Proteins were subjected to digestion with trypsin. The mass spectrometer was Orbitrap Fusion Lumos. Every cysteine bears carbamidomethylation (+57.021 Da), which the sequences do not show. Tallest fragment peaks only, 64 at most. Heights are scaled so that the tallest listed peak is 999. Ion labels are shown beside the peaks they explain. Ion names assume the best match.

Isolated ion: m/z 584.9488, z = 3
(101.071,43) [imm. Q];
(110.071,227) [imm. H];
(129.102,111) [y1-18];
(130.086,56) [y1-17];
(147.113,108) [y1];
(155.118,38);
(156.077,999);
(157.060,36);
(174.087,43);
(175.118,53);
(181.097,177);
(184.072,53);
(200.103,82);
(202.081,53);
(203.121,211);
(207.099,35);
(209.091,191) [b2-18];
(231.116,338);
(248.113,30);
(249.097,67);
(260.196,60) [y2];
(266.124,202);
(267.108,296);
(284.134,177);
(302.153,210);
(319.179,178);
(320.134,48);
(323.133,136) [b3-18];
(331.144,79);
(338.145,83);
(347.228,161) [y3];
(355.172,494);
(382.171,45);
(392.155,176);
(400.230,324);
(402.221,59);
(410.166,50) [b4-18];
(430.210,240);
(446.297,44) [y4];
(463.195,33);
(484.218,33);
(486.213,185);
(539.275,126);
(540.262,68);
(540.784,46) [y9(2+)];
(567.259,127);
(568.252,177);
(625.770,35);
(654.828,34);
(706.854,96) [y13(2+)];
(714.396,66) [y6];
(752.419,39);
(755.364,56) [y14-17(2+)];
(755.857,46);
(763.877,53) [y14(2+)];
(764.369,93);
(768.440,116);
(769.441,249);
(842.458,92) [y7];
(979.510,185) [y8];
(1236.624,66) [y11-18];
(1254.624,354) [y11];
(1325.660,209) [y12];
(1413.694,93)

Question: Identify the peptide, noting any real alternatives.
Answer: EPNSASSTHQMHVSLK [99%]